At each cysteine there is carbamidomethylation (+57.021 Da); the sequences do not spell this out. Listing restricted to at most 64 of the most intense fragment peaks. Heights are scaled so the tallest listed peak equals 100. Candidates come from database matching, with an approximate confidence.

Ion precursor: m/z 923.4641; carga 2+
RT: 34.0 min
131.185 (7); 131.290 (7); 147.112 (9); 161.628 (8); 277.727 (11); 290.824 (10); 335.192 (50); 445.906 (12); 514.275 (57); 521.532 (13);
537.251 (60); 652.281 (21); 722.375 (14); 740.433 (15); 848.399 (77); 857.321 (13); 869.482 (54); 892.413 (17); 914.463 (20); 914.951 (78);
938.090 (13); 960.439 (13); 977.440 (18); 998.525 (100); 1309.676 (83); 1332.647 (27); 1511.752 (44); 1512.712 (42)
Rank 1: RKNDILEEPVDSDSTK (prob. 99%)
PTMs: none
Mass error: +1.1 ppm
Matched intensity: 75%
Backbone bonds with an ion: 8 of 15
From protein: Zinc finger protein 644 (ZNF644, Q9H582)
Position in protein: 626-641
Taxon: Homo sapiens
Measured neutral mass: 1844.914 Da
Order not fixed by the main ion series: R1-D4, P9-V10, S12-D13, S14-T15
Marked peaks:
131.185 (7) = none; 131.290 (7) = none; 147.112 (9) = y1; 161.628 (8) = none; 277.727 (11) = none; 290.824 (10) = none; 335.192 (50) = y3; 445.906 (12) = none; 514.275 (57) = b4; 521.532 (13) = none;
537.251 (60) = y5; 652.281 (21) = y6; 722.375 (14) = none; 740.433 (15) = b6; 848.399 (77) = y8; 857.321 (13) = none; 869.482 (54) = b7; 892.413 (17) = none; 914.463 (20) = parent-H2O^2; 914.951 (78) = parent-NH3^2;
938.090 (13) = none; 960.439 (13) = none; 977.440 (18) = y9; 998.525 (100) = b8; 1309.676 (83) = b11; 1332.647 (27) = y12; 1511.752 (44) = none; 1512.712 (42) = none

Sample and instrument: Organism(s): Homo sapiens. Proteins were proteolysed with trypsin. The peptide ions were fragmented by HCD.